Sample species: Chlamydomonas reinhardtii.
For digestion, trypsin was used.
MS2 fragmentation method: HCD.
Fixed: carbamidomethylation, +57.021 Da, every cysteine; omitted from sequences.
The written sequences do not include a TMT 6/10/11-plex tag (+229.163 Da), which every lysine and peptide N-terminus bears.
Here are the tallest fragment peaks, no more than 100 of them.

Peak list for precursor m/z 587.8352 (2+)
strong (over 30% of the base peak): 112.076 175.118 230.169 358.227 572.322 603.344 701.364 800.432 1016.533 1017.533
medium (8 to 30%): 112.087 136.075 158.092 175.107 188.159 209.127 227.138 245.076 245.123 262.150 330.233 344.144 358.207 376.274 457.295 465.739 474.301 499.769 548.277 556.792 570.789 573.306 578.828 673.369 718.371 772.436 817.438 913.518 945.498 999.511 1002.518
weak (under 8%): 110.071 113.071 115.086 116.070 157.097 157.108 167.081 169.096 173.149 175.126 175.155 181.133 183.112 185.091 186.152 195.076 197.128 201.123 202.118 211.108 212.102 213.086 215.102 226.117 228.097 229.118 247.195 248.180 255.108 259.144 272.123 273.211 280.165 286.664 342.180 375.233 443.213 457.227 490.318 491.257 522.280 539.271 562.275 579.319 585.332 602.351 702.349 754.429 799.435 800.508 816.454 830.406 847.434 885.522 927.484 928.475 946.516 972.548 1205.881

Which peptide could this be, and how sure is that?
QVDEVLSR
How sure: secure
Alternatives: none in contention

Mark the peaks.
ion	m/z
imm(R-NH3)	112.087
y1-H2O+	157.108
y1-NH3+	158.092
y1+	175.118
internal-LS-H2O	183.112
internal-LS	201.123
internal-EV-H2O	211.108
internal-VD	215.102
internal-EV	229.118
cleaved tag	230.169
internal-DE	245.076
y2-NH3+	245.123
y2+	262.150
a1+	330.233
internal-VDE	344.144
y3-NH3+	358.207
b1+	358.227
y3+	375.233
internal-VDEV	443.213
internal-DEVL	457.227
b2+	457.295
y4+	474.301
b3+	572.322
parent-H2O++	578.828
parent-NH3++	579.319
y5-H2O+	585.332
y5+	603.344
a4+	673.369
b4+	701.364
y6+	718.371
a5+	772.436
y7-H2O+	799.435
b5+	800.432
y7+	817.438
a6+	885.522
b6+	913.518

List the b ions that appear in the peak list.
b1, b2, b3, b4, b5 and b6.

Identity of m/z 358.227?
The m/z 358.227 peak is b1+, meaning the first residue (Q), charge 1+.